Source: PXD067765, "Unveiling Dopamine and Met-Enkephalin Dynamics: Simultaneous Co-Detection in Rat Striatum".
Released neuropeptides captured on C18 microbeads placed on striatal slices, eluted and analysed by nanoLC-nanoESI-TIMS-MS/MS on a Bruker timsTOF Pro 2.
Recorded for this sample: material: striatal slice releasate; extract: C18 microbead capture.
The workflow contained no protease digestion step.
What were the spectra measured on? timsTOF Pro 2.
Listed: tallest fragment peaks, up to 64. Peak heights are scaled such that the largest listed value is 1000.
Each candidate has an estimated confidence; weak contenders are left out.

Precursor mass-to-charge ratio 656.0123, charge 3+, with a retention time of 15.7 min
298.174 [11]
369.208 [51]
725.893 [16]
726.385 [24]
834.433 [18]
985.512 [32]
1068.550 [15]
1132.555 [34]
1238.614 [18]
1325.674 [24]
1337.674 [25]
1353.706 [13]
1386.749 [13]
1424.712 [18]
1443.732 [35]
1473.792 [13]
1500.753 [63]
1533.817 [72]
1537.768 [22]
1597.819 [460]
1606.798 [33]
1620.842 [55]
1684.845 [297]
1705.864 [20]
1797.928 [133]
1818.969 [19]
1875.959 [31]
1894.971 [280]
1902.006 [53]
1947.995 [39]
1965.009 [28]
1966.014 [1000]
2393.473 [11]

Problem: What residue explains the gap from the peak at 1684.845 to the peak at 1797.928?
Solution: Observed 113.083, residue mass 113.084, matched to leucine or isoleucine (L/I).

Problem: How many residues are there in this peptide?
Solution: 18 residues.

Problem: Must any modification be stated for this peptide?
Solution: Yes, it is modified: oxidation on M11.

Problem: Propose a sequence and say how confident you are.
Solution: APISPGPLTPM(ox)REKDVLE (very high)

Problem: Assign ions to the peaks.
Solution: internal PIS = 298.174, b4 = 369.208, y15-NH3++ = 834.433, y9-CH4SO = 1068.550, y9 = 1132.555, y12 = 1443.732, b14-H2O = 1473.792, y13 = 1500.753, y14-CH4SO = 1533.817, y14 = 1597.819, b15 = 1606.798, y15-CH4SO = 1620.842, y15 = 1684.845, b16 = 1705.864, y16 = 1797.928, b17 = 1818.969, y17 = 1894.971, precursor = 1966.014

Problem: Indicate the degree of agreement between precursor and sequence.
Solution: The calculated m/z equals 656.0153; accordingly, the error equals -4.6 ppm.

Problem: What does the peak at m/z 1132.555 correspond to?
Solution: At m/z 1132.555: y9, corresponding to the last 9 residues (PMREKDVLE), charge 1+.

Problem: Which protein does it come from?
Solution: Microtubule-associated protein 2 (Map2, P15146), residues 282 to 299.

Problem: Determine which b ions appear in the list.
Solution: b4, b15, b16 and b17.